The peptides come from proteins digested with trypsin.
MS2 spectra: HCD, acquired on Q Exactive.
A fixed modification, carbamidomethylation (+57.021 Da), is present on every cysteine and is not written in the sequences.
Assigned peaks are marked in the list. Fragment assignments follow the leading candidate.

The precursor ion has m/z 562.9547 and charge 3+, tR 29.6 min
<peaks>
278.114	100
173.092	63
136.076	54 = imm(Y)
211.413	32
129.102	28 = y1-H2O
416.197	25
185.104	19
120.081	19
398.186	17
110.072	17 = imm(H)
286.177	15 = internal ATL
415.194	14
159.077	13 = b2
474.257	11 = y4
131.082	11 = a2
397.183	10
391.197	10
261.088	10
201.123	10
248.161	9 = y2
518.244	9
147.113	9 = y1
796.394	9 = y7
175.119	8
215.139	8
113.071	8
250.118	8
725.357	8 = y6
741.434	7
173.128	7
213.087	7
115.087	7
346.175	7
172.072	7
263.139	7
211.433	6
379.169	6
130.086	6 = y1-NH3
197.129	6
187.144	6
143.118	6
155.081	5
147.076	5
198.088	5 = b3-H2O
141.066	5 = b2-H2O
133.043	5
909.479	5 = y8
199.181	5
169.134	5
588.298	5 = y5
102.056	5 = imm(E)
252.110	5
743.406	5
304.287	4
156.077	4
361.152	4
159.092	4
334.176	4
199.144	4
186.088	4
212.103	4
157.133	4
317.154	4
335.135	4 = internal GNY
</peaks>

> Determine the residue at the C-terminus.
The residue is lysine (K).

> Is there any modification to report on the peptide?
None.

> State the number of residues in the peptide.
It has 16 residues.

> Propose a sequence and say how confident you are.
1) ASGNYATLIAHNPETK, almost certain

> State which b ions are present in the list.
b2.

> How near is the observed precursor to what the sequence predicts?
Theoretical m/z 562.9530; mass error +2.9 ppm.